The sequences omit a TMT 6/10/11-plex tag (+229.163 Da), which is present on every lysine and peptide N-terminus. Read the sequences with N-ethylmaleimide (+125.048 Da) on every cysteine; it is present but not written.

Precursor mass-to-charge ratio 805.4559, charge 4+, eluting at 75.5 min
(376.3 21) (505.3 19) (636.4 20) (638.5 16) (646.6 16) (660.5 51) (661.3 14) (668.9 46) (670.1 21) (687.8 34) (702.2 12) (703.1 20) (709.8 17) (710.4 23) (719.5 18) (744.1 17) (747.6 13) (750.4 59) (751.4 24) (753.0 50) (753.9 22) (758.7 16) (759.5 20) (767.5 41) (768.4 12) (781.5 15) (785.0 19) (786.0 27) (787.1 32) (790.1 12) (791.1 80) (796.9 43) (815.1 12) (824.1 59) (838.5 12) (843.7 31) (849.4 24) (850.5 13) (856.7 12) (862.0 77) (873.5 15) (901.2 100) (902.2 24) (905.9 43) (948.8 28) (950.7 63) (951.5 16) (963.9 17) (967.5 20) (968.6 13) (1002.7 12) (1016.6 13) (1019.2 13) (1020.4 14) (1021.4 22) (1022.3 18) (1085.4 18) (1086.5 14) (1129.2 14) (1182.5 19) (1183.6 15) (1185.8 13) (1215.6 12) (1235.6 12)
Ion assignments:
376.3: y1
505.3: y2
636.4: y3
660.5: b9^2
668.9: b13^3
687.8: b14^3
750.4: y4
751.4: y4 isotope
753.0: b16^3
767.5: b11^2 or b4
787.1: y10^2
791.1: b17^3
815.1: b12-H2O^2
824.1: b12^2
838.5: b5
843.7: y11^2
849.4: y5
850.5: y5 isotope
862.0: b19^3
901.2: y12^2
905.9: b20^3
950.7: y13^2
967.5: b6
968.6: b6 isotope
1002.7: b13^2
1019.2: y14^2
1129.2: b16^2
1185.8: b17^2
1215.6: y9
Top candidate: VLCPAETNHVDIKGPVLVNMEK (0.99)
PTMs: only the fixed ones
Molecular formula: C135[13C]12H243N32[15N]3O40S2
Theoretical neutral mass: 3217.7812 Da
Precursor mass error: +4.1 ppm
Matched intensity: 62%
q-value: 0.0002
Species: Mus musculus
Precursor neutral mass: 3217.794 Da
Order not shown by the fragments: V1-A5, T7-N8, P15-V16

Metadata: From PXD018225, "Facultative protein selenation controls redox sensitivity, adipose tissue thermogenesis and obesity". Source organism: Mus musculus. Proteolytic enzyme: trypsin. Fragment spectra were generated by CID and measured on LTQ Orbitrap Velos. Low-resolution MS/MS; allow 0.5 m/z on fragment masses.